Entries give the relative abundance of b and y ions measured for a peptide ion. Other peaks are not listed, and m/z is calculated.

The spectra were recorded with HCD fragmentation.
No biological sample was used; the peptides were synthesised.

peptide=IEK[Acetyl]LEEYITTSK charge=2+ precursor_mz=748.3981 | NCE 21
147.113 / 5.0 <y1> | 234.145 / 8.0 <y2> |
243.134 / 24.0 <b2> | 335.193 / 12.0 <y3> |
413.239 / 71.0 <b3> | 436.240 / 30.0 <y4> |
526.324 / 26.0 <b4> | 542.282 / 3.0 <y9++> |
549.324 / 13.0 <y5> | 627.335 / 100.0 <y10++> |
655.366 / 11.0 <b5> | 691.856 / 28.0 <y11++> |
712.388 / 18.0 <y6> | 784.409 / 8.0 <b6> |
841.430 / 25.0 <y7> | 947.472 / 10.0 <b7> |
970.473 / 70.0 <y8> | 1060.556 / 15.0 <b8> |
1083.557 / 69.0 <y9> | 1161.604 / 4.0 <b9> |
1253.662 / 40.0 <y10> | 1262.651 / 1.0 <b10> |
1382.705 / 3.0 <y11>

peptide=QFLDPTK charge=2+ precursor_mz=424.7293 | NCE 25
147.113 / 13.0 <y1> | 248.160 / 6.0 <y2> |
276.134 / 4.0 <b2> | 287.166 / 5.0 <y5++> |
345.213 / 100.0 <y3> | 360.700 / 2.0 <y6++> |
460.240 / 36.0 <y4> | 504.245 / 3.0 <b4> |
573.324 / 29.0 <y5> | 702.346 / 1.0 <b6> |
720.393 / 6.0 <y6>

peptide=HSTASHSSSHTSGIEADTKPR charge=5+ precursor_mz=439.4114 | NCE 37
175.119 / 28.0 <y1> | 225.098 / 27.0 <b2> |
251.161 / 14.0 <y4++> | 272.172 / 100.0 <y2> |
308.674 / 1.0 <y5++> | 311.141 / 9.0 <b6++> |
326.146 / 3.0 <b3> | 340.481 / 3.0 <b10+++> |
344.193 / 3.0 <y6++> | 354.657 / 4.0 <b7++> |
397.183 / 7.0 <b4> | 398.173 / 1.0 <b8++> |
400.267 / 16.0 <y3> | 403.174 / 1.0 <b12+++> |
422.182 / 4.0 <b13+++> | 441.689 / 3.0 <b9++> |
484.215 / 10.0 <b5> | 493.767 / 2.0 <y9++> |
501.314 / 33.0 <y4> | 510.218 / 4.0 <b10++> |
560.742 / 1.0 <b11++> | 604.258 / 2.0 <b12++> |
616.341 / 17.0 <y5> | 621.274 / 1.0 <b6> |
632.769 / 5.0 <b13++> | 687.378 / 18.0 <y6> |
816.421 / 19.0 <y7> | 882.370 / 3.0 <b9>

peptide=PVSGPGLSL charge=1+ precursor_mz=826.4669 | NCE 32
197.128 / 13.0 <b2> | 219.134 / 5.0 <y2> |
284.160 / 16.0 <b3> | 332.218 / 4.0 <y3> |
341.182 / 19.0 <b4> | 389.239 / 1.0 <y4> |
438.235 / 4.0 <b5> | 486.292 / 100.0 <y5> |
495.256 / 16.0 <b6> | 543.314 / 37.0 <y6> |
608.340 / 40.0 <b7> | 630.346 / 27.0 <y7> |
695.372 / 17.0 <b8> | 729.414 / 3.0 <y8>

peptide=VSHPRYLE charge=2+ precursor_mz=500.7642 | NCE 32
148.060 / 3.0 <y1> | 187.108 / 2.0 <b2> |
261.145 / 2.0 <y2> | 324.167 / 7.0 <b3> |
339.184 / 2.0 <y5++> | 370.696 / 2.0 <b6++> |
407.714 / 24.0 <y6++> | 427.238 / 2.0 <b7++> |
451.230 / 7.0 <y7++> | 580.309 / 2.0 <y4> |
677.362 / 100.0 <y5> | 740.384 / 1.0 <b6> |
814.421 / 11.0 <y6> | 901.453 / 9.0 <y7>

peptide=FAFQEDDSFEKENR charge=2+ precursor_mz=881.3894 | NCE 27
175.119 / 7.0 <y1> | 219.113 / 26.0 <b2> |
289.162 / 20.0 <y2> | 366.181 / 11.0 <b3> |
418.204 / 15.0 <y3> | 494.240 / 10.0 <b4> |
512.738 / 2.0 <y8++> | 546.299 / 17.0 <y4> |
570.252 / 2.0 <y9++> | 623.282 / 7.0 <b5> |
634.773 / 5.0 <y10++> | 675.342 / 9.0 <y5> |
698.802 / 27.0 <y11++> | 738.309 / 7.0 <b6> |
772.337 / 100.0 <y12++> | 807.855 / 26.0 <y13++> |
822.410 / 11.0 <y6> | 853.336 / 10.0 <b7> |
909.442 / 33.0 <y7> | 940.368 / 3.0 <b8> |
1024.469 / 27.0 <y8> | 1087.437 / 2.0 <b9> |
1139.496 / 37.0 <y9> | 1216.479 / 4.0 <b10> |
1268.539 / 45.0 <y10> | 1344.574 / 2.0 <b11> |
1396.598 / 18.0 <y11> | 1473.617 / 9.0 <b12> |
1543.666 / 8.0 <y12> | 1587.660 / 2.0 <b13>

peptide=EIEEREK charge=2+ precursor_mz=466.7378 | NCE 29
147.113 / 24.0 <y1> | 243.134 / 15.0 <b2> |
276.155 / 2.0 <y2> | 281.153 / 8.0 <y4++> |
345.674 / 18.0 <y5++> | 402.217 / 19.0 <y6++> |
432.257 / 16.0 <y3> | 561.299 / 31.0 <y4> |
690.342 / 100.0 <y5> | 786.363 / 13.0 <b6> |
803.426 / 6.0 <y6>

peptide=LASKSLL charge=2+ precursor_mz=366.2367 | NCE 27
132.102 / 54.0 <y1> | 185.128 / 36.0 <b2> |
460.313 / 7.0 <y4> | 487.287 / 14.0 <b5> |
547.345 / 100.0 <y5> | 600.372 / 20.0 <b6> |
618.382 / 94.0 <y6>

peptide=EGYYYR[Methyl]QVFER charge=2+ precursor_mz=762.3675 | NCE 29
175.119 / 59.0 <y1> | 187.071 / 4.0 <b2> |
304.162 / 3.0 <y2> | 350.135 / 16.0 <b3> |
451.230 / 14.0 <y3> | 550.298 / 8.0 <y4> |
587.804 / 3.0 <y8++> | 678.357 / 22.0 <y5> |
697.846 / 100.0 <y10++> | 1073.505 / 11.0 <b8> |
1220.573 / 11.0 <b9> | 1349.616 / 46.0 <b10>

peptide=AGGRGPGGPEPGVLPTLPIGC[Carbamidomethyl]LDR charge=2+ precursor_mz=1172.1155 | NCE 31
175.119 / 100.0 <y1> | 290.146 / 3.0 <y2> |
342.188 / 27.0 <b4> | 399.210 / 10.0 <b5> |
403.230 / 2.0 <y3> | 545.275 / 3.0 <b13++> |
553.284 / 7.0 <b7> | 563.261 / 3.0 <y4> |
601.817 / 2.0 <b14++> | 610.306 / 7.0 <b8> |
620.282 / 8.0 <y5> | 700.868 / 2.0 <b16++> |
733.366 / 3.0 <y6> | 830.419 / 28.0 <y7> |
836.401 / 78.0 <b10> | 862.478 / 3.0 <b19++> |
943.503 / 9.0 <y8> | 973.014 / 4.0 <y19++> |
990.475 / 3.0 <b12> | 1001.525 / 8.0 <y20++> |
1044.551 / 2.0 <y9> | 1079.576 / 3.0 <y21++> |
1089.544 / 10.0 <b13> | 1108.086 / 8.0 <y22++> |
1141.603 / 37.0 <y10> | 1202.628 / 25.0 <b14> |
1254.688 / 13.0 <y11> | 1353.756 / 3.0 <y12> |
1400.728 / 5.0 <b16> | 1507.830 / 62.0 <y14> |
1513.812 / 18.0 <b17> | 1723.949 / 5.0 <b19> |
1733.925 / 5.0 <y16> | 1790.947 / 4.0 <y17> |
1945.021 / 3.0 <y19>

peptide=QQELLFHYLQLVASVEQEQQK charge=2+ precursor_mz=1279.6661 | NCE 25
789.374 / 40.0 <y6> | 896.462 / 20.0 <b7> |
975.474 / 40.0 <y8> | 1046.511 / 100.0 <y9> |
1059.526 / 40.0 <b8> | 1087.086 / 20.0 <y18++> |
1145.580 / 40.0 <y10> | 1172.610 / 40.0 <b9> |
1258.664 / 40.0 <y11> | 1386.722 / 40.0 <y12> |
1512.821 / 40.0 <b12> | 1799.929 / 40.0 <y15>

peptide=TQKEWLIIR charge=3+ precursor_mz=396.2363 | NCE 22
175.119 / 7.0 <y1> | 201.147 / 10.0 <y3++> |
230.114 / 9.0 <b2> | 257.689 / 5.0 <y4++> |
288.203 / 40.0 <y2> | 337.169 / 8.0 <b5++> |
350.729 / 1.0 <y5++> | 358.208 / 2.0 <b3> |
393.711 / 14.0 <b6++> | 401.287 / 100.0 <y3> |
479.298 / 31.0 <y7++> | 487.251 / 4.0 <b4> |
514.371 / 20.0 <y4> | 543.327 / 8.0 <y8++> |
673.330 / 11.0 <b5> | 700.450 / 4.0 <y5> |
786.414 / 7.0 <b6> | 829.493 / 3.0 <y6>

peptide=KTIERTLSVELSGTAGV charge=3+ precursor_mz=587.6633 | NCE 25
118.086 / 45.0 <y1> | 175.108 / 100.0 <y2> |
246.145 / 25.0 <y3> | 347.193 / 5.0 <y4> |
514.809 / 2.5 <b9++> | 579.330 / 15.0 <b10++> |
635.872 / 25.0 <b11++> | 679.388 / 17.5 <b12++> |
707.899 / 22.5 <b13++> | 758.422 / 72.5 <b14++> |
793.941 / 82.5 <b15++> | 822.452 / 87.5 <b16++>

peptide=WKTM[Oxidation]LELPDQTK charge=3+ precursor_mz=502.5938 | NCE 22
294.653 / 38.0 <y5++> | 338.678 / 4.0 <b5++> |
351.195 / 9.0 <y6++> | 403.199 / 29.0 <b6++> |
459.741 / 24.0 <b7++> | 491.246 / 5.0 <y4> |
563.265 / 3.0 <b4> | 588.299 / 100.0 <y5> |
596.300 / 2.0 <y10++> | 660.347 / 6.0 <y11++> |
676.349 / 4.0 <b5> | 701.383 / 27.0 <y6> |
805.391 / 25.0 <b6> | 830.425 / 5.0 <y7> |
918.475 / 10.0 <b7>